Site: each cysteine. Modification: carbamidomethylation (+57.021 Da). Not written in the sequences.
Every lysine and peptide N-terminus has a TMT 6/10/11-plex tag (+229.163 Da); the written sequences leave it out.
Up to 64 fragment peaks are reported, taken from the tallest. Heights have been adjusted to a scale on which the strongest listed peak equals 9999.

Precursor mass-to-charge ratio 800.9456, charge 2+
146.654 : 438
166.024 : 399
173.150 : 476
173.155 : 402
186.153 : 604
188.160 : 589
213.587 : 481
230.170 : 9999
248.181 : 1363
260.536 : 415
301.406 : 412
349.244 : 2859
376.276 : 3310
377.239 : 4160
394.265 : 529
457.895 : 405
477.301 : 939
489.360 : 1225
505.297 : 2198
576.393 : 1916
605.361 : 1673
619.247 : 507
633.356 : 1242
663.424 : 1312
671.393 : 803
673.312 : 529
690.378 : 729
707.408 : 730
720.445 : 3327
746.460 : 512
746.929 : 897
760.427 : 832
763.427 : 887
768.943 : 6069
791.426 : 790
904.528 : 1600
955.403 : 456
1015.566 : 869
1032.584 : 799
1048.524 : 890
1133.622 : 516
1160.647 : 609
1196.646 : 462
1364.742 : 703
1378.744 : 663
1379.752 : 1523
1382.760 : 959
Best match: FQQGTM[+15.9949]SSLK
Confidence: almost certain
Mods: oxidation on M6; Molecular formula: C64[13C]8H119N15[15N]2O21S; Calculated mass: 1599.8696 Da; Precursor mass error: +4.4 ppm; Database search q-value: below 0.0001; Protein: Mevalonate kinase (Mvk, Q9R008); Location: 216-225; Protein's organism: Mus musculus; Order not fixed by the main ion series: none
Fragment ions:
mz,ion
230.170,cleaved tag
768.943,p-CH4SO++
377.239,b1
376.276,y1
349.244,a1
505.297,b2
576.393,y3
605.361,a3
904.528,y7-CH4SO
663.424,y4
633.356,b3
489.360,y2
477.301,a2
1048.524,b8-CH4SO
763.427,a5
1032.584,y8-CH4SO
791.426,b5
690.378,b4
1160.647,y9-CH4SO
746.460,y5-CH4SO

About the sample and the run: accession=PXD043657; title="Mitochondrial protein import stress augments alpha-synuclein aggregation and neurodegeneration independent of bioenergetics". In terms of species, the sample is from Mus musculus. The sample: material: spinal cord, Triton X-100 insoluble fraction; extract: 0.5% Triton X-100 insoluble fraction. The peptides come from proteins digested with trypsin. Acquired on Orbitrap Fusion Lumos.